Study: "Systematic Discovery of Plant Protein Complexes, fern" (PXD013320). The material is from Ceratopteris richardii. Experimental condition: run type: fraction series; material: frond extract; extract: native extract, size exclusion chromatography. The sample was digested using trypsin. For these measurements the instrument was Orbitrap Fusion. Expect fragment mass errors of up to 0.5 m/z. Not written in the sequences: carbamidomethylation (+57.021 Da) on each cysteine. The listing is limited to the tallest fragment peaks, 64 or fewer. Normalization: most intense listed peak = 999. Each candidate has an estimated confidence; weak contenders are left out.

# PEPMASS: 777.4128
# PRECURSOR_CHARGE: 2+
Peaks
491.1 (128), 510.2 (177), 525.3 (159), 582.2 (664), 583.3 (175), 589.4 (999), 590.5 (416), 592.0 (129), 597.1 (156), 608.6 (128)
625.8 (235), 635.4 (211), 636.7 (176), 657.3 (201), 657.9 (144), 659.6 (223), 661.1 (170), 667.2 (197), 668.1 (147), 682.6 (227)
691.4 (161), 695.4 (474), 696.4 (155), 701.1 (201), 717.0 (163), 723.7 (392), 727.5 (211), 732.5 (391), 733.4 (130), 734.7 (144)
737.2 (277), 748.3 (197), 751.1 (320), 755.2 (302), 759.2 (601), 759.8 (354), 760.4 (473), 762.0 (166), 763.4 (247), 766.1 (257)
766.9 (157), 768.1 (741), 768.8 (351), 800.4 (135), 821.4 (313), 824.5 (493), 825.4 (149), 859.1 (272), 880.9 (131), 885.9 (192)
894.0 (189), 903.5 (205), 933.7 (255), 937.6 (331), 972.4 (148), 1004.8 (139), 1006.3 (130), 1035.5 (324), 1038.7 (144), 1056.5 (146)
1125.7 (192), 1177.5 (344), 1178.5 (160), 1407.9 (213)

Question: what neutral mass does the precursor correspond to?
1552.811 Da [(m/z − 1.00728) × 2].

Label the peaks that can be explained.
parent-H2O²⁺ 768.1; y6 582.2; y8 824.5; y7 695.4; y9 937.6; b14 1407.9; y11 1125.7; y6 13C 583.3; y5 525.3; y7 13C 696.4; y8 13C 825.4; b9 972.4; y10 1038.7

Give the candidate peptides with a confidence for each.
{"VVDDSTIEIGGHAIK": "high"}

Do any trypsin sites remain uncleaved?
None present.

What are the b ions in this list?
b9 and b14.